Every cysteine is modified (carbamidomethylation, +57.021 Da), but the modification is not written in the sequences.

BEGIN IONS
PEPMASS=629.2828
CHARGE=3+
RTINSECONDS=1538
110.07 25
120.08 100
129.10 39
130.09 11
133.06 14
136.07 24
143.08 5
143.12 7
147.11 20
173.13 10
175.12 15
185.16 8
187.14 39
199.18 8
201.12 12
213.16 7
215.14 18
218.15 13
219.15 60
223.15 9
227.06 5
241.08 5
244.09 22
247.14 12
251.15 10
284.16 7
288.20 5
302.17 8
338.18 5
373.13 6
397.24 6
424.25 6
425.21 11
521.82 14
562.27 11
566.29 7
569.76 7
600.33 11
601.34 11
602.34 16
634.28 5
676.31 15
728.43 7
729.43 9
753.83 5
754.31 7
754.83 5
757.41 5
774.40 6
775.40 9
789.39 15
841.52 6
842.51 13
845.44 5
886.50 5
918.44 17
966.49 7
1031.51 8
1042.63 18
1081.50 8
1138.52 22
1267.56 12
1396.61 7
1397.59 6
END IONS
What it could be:
* FVDQEEGYELNHSYR (confidence 0.99)
Share of listed intensity explained: 47%; Bond coverage: 12 of 14; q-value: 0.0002; Residues the ladder does not order: F1-V2, D3-Q4
Explained peaks: 110.07 is imm(H), 120.08 is imm(F), 136.07 is imm(Y), 175.12 is y1, 219.15 is a2, 244.09 is int(DQ), 247.14 is b2, 338.18 is y2, 425.21 is y3, 562.27 is y4, 569.76 is y9 2+, 634.28 is y10 2+, 676.31 is y5, 753.83 is y12-H2O 2+, 789.39 is y6, 918.44 is y7, 1081.50 is y8, 1138.52 is y9, 1267.56 is y10, 1396.61 is y11

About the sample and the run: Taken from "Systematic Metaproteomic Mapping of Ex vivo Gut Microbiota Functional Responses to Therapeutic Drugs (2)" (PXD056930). Sample conditions: organism: human gut metagenome; material: feces (ex vivo cultured gut microbiota). Digestion: trypsin. These are HCD spectra acquired on Orbitrap Exploris 480.